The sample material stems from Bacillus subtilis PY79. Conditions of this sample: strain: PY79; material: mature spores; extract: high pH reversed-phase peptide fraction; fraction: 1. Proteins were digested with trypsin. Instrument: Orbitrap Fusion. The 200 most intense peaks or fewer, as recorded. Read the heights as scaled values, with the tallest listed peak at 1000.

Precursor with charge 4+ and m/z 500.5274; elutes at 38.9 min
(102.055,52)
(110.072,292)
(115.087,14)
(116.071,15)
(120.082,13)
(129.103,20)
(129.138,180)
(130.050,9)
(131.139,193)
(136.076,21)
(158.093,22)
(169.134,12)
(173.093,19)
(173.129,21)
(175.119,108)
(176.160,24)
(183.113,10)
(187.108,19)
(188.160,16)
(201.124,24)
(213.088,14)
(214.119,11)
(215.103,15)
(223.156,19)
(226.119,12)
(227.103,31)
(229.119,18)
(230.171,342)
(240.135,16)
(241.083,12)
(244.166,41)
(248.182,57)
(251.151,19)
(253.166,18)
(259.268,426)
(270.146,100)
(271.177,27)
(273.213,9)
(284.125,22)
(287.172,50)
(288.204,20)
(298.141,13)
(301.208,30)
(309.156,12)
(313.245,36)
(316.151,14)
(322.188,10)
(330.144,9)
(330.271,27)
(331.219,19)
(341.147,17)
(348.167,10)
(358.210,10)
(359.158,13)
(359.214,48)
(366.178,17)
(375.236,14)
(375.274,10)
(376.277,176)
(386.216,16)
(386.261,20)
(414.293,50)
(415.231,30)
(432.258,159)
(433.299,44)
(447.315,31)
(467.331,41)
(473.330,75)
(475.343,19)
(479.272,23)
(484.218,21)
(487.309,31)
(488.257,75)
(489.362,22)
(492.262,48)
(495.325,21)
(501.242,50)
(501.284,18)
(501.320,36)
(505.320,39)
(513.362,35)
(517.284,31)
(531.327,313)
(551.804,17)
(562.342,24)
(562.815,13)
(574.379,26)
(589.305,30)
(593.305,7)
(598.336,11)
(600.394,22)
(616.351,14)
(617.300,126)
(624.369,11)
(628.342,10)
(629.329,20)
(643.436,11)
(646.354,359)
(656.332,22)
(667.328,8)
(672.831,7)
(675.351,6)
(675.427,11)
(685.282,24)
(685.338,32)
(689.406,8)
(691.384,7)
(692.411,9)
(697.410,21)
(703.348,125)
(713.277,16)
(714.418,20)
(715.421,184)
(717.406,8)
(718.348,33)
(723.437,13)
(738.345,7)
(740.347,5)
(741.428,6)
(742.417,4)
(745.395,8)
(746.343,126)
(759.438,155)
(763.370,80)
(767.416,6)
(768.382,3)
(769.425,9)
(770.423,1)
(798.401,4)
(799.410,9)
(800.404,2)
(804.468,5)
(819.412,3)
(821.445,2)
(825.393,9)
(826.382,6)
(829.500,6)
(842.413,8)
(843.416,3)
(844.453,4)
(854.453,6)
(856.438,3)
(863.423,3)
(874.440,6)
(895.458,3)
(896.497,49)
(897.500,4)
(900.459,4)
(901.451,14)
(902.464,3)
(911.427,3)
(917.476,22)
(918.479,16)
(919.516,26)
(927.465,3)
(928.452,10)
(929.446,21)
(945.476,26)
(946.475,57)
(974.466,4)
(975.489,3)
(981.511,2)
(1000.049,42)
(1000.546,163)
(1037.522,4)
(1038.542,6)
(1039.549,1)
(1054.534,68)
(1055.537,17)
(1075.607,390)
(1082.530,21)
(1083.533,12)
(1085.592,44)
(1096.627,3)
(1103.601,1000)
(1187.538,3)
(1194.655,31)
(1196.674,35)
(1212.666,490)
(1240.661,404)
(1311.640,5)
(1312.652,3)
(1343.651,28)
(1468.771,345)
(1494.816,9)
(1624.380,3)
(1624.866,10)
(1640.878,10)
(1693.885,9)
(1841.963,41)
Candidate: [TMT6plex]-EEEEK[TMT6plex]HLDVGSIR (very strong, 99%)
Modified residues: a TMT 6/10/11-plex tag on the N-terminus and a TMT 6/10/11-plex tag on K5; Monoisotopic mass: 1998.0788 Da; Error: +0.9 ppm; Share of listed intensity explained: 63%; Bonds covered: 12 of 12; Measured neutral mass: 1998.080 Da
Fragment annotation: 175.119: y1 +R, 288.204: y2 +I, 375.236: y3 +S, 432.258: y4 +G, 531.327: y5 +V, 646.354: y6 +D, 759.438: y7 +L, 896.497: y8 +H, 1640.878: y12, 359.214: b1 +[TMT6plex]-E, 488.257: b2 +E, 617.300: b3 +E, 746.343: b4 +E, 1103.601: b5 +K[TMT6plex], 1240.661: b6 +H, 1468.771: b8 +LD, 1624.866: b10 +VG, 158.093: y1-NH3, 271.177: y2-NH3, 358.210: y3-NH3, 415.231: y4-NH3, 628.342: y6-H2O, 629.329: y6-NH3, 741.428: y7-H2O, 742.417: y7-NH3, 1494.816: y11-NH3, 1085.592: b5-H2O, 1693.885: b11-H2O, 331.219: a1, 589.305: a3, 718.348: a4, 1075.607: a5, 1212.666: a6, 1000.049: p^2, 173.129: internal SI-CO, 183.113: internal SI-H2O, 187.108: internal DV-CO, 201.124: internal SI, 215.103: internal DV, 223.156: internal HL-CO, 229.119: internal LD, 251.151: internal HL, 359.158: internal DVGS, 366.178: internal HLD, 467.331: internal K[TMT6plex]H-CO, 487.309: internal EK[TMT6plex], 495.325: internal K[TMT6plex]H, 616.351: internal EEK[TMT6plex], 624.369: internal EK[TMT6plex]H, 723.437: internal K[TMT6plex]HLD, 745.395: internal EEEK[TMT6plex], 102.055: immonium E, 110.072: immonium H, 230.171: cleaved tag, 129.138: reporter, 131.139: reporter, 897.500: y8 isotope